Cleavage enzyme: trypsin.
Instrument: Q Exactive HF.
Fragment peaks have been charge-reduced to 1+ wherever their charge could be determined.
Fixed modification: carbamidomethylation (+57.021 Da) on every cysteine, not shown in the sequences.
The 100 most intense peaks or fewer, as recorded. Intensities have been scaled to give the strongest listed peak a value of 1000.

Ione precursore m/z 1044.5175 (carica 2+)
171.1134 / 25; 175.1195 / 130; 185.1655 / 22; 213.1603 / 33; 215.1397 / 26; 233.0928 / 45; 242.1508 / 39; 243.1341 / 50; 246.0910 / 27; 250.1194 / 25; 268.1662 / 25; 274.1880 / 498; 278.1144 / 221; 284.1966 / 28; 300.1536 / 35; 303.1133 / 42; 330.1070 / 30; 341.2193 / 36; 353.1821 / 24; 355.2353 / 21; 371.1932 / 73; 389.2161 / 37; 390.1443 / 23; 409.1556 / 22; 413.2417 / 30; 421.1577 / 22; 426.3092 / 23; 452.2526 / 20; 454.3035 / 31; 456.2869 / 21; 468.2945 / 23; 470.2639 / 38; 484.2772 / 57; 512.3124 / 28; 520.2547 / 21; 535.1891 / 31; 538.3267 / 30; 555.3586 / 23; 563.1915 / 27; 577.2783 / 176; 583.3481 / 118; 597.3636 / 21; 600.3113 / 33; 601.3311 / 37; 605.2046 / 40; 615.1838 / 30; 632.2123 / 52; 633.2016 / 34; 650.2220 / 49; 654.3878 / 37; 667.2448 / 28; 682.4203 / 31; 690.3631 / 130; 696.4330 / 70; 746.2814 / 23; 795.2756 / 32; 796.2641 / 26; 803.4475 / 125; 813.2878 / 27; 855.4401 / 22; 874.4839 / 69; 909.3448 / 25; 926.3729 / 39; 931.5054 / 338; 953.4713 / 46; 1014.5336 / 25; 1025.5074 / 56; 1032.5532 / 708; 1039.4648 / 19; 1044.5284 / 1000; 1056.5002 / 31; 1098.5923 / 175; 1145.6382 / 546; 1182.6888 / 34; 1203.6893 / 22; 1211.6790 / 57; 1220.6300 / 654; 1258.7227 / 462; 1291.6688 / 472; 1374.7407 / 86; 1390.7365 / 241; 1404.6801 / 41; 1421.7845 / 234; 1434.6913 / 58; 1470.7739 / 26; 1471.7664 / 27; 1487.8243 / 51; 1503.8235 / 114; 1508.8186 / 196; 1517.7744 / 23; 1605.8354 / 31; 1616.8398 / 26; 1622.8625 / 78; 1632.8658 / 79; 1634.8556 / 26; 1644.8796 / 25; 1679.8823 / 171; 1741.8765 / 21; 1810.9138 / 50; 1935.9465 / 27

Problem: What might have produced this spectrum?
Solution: YNMGNSYLITGALLGMDVR (near certain)

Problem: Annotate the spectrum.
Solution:
171.1134 int. LG
175.1195 y1
215.1397 int. IT
242.1508 int. GAL
246.0910 int. NM
250.1194 a2
274.1880 y2
278.1144 b2
284.1966 int. LLG
303.1133 int. NMG
355.2353 int. GALL
389.2161 y3
390.1443 int. MGNS
409.1556 b3
520.2547 y4
563.1915 b5-NH3
577.2783 y5
650.2220 b6-NH3
690.3631 y6
803.4475 y7
813.2878 b7-NH3
874.4839 y8
926.3729 b8-NH3
931.5054 y9
1014.5336 y10-H2O
1032.5532 y10
1039.4648 b9-NH3
1145.6382 y11
1258.7227 y12
1421.7845 y13
1508.8186 y14
1605.8354 y15-NH3
1622.8625 y15
1679.8823 y16
1810.9138 y17

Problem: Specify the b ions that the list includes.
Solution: b2 and b3.

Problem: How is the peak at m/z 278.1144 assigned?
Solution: m/z 278.1144: b2, the first 2 residues (YN), charge 1+.